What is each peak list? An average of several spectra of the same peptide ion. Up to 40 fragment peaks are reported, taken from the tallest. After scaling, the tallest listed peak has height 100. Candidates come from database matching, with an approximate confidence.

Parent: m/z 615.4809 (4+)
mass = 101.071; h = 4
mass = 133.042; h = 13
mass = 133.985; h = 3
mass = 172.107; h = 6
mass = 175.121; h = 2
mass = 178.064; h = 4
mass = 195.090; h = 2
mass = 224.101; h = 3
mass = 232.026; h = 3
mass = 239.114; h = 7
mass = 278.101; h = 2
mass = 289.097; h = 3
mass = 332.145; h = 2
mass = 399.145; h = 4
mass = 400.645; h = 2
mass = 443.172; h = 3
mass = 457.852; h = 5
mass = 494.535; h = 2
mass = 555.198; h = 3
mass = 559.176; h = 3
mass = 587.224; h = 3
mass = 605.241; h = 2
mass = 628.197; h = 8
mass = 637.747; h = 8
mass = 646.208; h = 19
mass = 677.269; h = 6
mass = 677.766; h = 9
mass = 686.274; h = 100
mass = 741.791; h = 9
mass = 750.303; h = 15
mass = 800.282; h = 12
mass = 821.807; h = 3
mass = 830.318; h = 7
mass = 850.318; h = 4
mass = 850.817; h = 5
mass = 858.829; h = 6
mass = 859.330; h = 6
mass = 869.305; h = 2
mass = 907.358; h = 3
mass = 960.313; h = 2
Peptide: THC[Carbamidomethyl]C[Carbamidomethyl]SPGC[Carbamidomethyl]QPTC[Carbamidomethyl]C[Carbamidomethyl]RTTC[Carbamidomethyl]C[Carbamidomethyl]R
Probability: 99%
Other possibilities: nothing close
Chemical formula: C89H147N35O33S7
Monoisotopic mass: 2457.8946 Da
Species: Homo sapiens
Stretches of unproven order: T1-H2, C12-C18
Assigned peaks: 686.274 y10²⁺; 646.208 b5; 750.303 y11²⁺; 133.042 imm(C(cam)); 800.282 b7; 741.791 y11-NH3²⁺; 677.766 y10-NH3²⁺; 637.747 y9²⁺; 628.197 b5-H2O; 830.318 y12²⁺; 239.114 b2; 859.330 y13²⁺ M+1; 677.269 y10-H2O²⁺; 858.829 y13²⁺; 457.852 y10³⁺; 850.817 y13-NH3²⁺ M+1; 399.145 b3; 850.318 y13-NH3²⁺; 101.071 imm(Q); 289.097 int C[Carbamidomethyl]Q; 559.176 b4; 587.224 y8²⁺; 907.358 y14²⁺; 443.172 int PGC[Carbamidomethyl]Q; 821.807 y12-NH3²⁺; 960.313 b8; 605.241 y14³⁺; 175.121 y1; 400.645 b7²⁺

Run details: This sample is of Homo sapiens origin. The technique used to fragment the peptides was HCD.